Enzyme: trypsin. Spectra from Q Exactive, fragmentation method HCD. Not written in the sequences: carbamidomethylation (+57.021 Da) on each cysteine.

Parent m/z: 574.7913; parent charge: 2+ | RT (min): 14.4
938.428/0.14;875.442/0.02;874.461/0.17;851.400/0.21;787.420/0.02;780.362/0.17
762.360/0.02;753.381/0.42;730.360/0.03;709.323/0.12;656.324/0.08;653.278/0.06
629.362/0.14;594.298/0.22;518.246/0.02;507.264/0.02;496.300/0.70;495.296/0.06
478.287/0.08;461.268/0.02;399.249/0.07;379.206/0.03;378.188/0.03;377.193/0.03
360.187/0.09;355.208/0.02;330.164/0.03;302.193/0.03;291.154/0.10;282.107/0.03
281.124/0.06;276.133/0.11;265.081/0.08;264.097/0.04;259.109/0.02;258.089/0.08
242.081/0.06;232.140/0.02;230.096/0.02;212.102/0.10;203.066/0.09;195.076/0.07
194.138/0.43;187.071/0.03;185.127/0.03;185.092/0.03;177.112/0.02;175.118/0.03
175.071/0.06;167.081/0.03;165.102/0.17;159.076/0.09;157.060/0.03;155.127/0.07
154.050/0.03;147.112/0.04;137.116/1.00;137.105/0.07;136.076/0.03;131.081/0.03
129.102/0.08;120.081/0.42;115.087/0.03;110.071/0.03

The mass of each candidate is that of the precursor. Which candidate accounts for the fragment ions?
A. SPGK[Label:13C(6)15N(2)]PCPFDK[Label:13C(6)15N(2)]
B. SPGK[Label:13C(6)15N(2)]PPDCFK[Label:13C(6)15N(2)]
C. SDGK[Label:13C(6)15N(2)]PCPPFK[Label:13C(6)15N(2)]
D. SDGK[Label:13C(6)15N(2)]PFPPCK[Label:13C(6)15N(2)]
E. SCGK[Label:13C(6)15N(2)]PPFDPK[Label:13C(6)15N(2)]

Choice C (SDGK[Label:13C(6)15N(2)]PCPPFK[Label:13C(6)15N(2)]). Match counts for b and y ions: 2 for A, 3 for B, 9 for C, 5 for D and 1 for E.

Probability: 99%
Ions assigned:
imm F 120.081
y1-H2O 137.116
y1 155.127
a2 175.071
b2 203.066
y2 302.193
y6²⁺ 377.193
b4-H2O 378.188
y3 399.249
y4-H2O 478.287
y4 496.300
b6 653.278
y5 656.324
y6 753.381